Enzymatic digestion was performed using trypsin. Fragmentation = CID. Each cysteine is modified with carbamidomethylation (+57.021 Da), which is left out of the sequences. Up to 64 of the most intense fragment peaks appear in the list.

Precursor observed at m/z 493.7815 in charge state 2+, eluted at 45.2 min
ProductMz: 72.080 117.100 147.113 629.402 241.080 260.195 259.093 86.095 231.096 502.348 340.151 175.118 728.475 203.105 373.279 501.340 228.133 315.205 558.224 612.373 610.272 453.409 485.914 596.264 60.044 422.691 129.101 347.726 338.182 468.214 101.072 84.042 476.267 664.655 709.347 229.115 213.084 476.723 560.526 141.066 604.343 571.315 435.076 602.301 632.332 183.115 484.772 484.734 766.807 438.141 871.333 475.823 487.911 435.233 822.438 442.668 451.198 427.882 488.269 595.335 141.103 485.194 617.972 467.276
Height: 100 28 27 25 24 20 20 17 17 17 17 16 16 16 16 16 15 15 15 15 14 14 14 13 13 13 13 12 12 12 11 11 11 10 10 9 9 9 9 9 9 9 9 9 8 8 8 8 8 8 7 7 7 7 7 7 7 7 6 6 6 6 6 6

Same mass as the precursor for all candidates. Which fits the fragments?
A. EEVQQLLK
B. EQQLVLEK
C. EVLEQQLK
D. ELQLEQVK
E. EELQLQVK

Option A.

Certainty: 99%
Explained peaks: 72.080 -> imm V, 86.095 -> imm L/I, 101.072 -> imm Q, 147.113 -> y1+, 228.133 -> internal-VQ, 231.096 -> a2+, 241.080 -> b2-H2O+, 259.093 -> b2+, 260.195 -> y2+, 315.205 -> y5++, 340.151 -> b3-H2O+, 373.279 -> y3+, 468.214 -> b4-H2O+, 484.772 -> prec-H2O++, 501.340 -> y4+, 596.264 -> b5-H2O+, 612.373 -> y5-NH3+, 629.402 -> y5+, 709.347 -> b6-H2O+, 728.475 -> y6+, 822.438 -> b7-H2O+